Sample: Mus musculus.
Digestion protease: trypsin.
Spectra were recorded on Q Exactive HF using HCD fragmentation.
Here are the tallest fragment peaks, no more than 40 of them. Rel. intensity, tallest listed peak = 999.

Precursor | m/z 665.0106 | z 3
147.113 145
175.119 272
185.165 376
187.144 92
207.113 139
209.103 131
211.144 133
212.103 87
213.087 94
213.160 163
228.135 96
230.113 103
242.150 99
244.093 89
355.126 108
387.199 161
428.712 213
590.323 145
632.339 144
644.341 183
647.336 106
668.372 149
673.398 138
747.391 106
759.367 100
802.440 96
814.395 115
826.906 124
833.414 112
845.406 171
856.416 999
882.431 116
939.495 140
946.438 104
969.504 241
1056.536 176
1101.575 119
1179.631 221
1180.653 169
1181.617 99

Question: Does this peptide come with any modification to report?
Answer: Modifications to report: none.

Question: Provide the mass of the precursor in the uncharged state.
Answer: 1992.010 Da, which is the difference m/z − 1.00728 multiplied by 3.

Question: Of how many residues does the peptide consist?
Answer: Residue count: 17.

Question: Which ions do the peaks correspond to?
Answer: y1 = 175.119 | a2 = 185.165 | internal-PL = 211.144 | internal-NP = 212.103 | internal-PD = 213.087 | b2 = 213.160 | internal-QT = 230.113 | internal-LQ = 242.150 | internal-EN = 244.093 | y3 = 387.199 | y7++ = 428.712 | y10++ = 590.323 | y5 = 644.341 | y6 = 759.367 | b7 = 814.395 | y14++ = 826.906 | y7 = 856.416 | y15-NH3++ = 882.431 | y8 = 969.504 | y10 = 1179.631

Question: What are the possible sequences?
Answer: VLQTEENPLLPDEKPDR
P(correct): 0.99

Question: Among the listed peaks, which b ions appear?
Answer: b2 and b7.

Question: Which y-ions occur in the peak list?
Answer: y1, y3, y5, y6, y7, y8, y10 and y14.

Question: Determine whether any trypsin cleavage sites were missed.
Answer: Missed cleavages: none.